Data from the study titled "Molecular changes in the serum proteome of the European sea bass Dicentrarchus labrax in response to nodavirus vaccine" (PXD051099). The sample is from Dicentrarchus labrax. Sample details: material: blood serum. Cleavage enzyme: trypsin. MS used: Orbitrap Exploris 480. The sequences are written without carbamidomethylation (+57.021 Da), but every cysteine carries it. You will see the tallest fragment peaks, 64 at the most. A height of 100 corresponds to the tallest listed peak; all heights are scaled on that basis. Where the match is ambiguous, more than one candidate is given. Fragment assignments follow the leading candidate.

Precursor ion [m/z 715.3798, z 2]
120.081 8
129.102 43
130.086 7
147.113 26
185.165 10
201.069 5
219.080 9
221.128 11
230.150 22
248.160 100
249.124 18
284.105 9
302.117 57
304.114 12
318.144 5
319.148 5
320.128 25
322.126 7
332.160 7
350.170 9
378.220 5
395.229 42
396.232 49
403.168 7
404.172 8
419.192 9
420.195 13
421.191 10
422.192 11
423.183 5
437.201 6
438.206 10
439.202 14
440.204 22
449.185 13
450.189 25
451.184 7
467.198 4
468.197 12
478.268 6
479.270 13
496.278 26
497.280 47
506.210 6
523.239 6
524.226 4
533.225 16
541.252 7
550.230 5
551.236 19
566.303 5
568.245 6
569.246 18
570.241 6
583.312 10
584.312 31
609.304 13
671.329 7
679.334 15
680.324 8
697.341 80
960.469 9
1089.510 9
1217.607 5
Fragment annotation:
m/z 129.102: y1-H2O
m/z 130.086: y1-NH3
m/z 147.113: y1
m/z 185.165: a2
m/z 609.304: y12^2+
m/z 960.469: y10
m/z 1089.510: y11
m/z 1217.607: y12
Likeliest peptide: VIKEGTTDVGPQ[+0.9840]GK
Reliability: 55%
Measured neutral mass: 1428.745 Da